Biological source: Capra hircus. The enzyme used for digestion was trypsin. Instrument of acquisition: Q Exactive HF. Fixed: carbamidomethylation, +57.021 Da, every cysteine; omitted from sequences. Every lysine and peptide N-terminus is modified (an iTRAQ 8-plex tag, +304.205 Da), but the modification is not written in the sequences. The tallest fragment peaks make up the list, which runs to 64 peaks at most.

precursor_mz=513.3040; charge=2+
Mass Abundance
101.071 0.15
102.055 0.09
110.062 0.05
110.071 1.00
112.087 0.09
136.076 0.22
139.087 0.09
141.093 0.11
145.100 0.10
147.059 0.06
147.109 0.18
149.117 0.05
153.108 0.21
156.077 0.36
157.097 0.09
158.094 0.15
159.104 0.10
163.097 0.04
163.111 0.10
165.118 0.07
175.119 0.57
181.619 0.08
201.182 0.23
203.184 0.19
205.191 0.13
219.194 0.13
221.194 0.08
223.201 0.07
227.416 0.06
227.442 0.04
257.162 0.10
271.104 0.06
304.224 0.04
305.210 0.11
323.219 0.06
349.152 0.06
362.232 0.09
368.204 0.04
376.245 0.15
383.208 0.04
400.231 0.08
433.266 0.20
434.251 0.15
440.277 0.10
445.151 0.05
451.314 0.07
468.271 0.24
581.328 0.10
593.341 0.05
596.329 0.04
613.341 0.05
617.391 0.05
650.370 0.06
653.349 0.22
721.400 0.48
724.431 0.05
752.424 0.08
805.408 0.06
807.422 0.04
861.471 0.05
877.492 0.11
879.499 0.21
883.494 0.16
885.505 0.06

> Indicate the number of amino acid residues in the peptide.
Peptide length = 7 residues.

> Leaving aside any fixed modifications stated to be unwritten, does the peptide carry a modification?
The answer is no.

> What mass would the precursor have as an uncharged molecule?
1024.593 Da, which is the difference m/z − 1.00728 multiplied by 2.

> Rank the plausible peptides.
GAYGVVR
ID confidence: 0.95
Runners-up: none

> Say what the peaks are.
[(175.119, "y1 +R"), (593.341, "y5"), (362.232, "b1 +G"), (433.266, "b2 +A"), (596.329, "b3 +Y"), (653.349, "b4 +G"), (752.424, "b5 +V"), (158.094, "y1-NH3"), (257.162, "y2-NH3"), (724.431, "a5"), (112.087, "Imm-R-NH3"), (136.076, "Imm-Y"), (305.210, "cleaved tag")]

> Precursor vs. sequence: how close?
Taking 513.3059 as the calculated m/z, the error equals -3.7 ppm.

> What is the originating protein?
calcium/calmodulin-dependent protein kinase (A0A8C2RCV9), residues 136 to 142; it is shared, with other genes numbering 2.

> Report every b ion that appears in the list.
b1, b2, b3, b4 and b5.

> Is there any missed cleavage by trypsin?
The peptide contains none.